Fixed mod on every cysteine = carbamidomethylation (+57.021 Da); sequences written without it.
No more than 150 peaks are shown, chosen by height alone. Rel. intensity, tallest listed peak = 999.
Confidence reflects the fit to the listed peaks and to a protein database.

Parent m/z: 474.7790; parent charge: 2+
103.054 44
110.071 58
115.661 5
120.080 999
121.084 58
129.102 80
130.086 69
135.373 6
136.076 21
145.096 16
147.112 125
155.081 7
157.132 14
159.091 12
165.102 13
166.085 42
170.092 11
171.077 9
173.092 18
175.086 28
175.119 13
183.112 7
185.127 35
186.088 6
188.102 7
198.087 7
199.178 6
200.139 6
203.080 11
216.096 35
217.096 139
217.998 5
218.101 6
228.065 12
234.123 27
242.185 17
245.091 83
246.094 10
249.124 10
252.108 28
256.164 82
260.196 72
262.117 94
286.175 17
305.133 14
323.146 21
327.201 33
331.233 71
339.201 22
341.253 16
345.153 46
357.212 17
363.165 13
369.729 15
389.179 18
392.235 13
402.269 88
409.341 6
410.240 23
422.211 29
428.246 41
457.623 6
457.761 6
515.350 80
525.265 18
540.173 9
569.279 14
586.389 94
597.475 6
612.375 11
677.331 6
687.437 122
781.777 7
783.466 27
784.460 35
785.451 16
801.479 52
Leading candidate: FNTALAALK - firm, 99%
Modified residues: none; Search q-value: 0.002
Ion assignments: imm. F 120.080; imm. F iso1 121.084; y1-H2O 129.102; y1-NH3 130.086; int TA-CO 145.096; y1 147.112; int TA-H2O 155.081; int AL-CO 157.132; int TA 173.092; int AL 185.127; int NT-CO 188.102; int NT-H2O 198.087; int NT 216.096; a2 234.123; y2-H2O 242.185; b2-NH3 245.091; b2-NH3 iso1 246.094; int ALA 256.164; y2 260.196; b2 262.117; int TAL 286.175; int ALAA 327.201; y3 331.233; b3-H2O 345.153; int TALA 357.212; b3 363.165; y8-H2O^2 392.235; y4 402.269; y5 515.350; y6 586.389; y7 687.437; y8-H2O 783.466; y8-NH3 784.460; y8 801.479

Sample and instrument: Digestion protease: trypsin. Measured on Q Exactive. Fragments with a clear isotope pattern were recalculated as singly charged ions.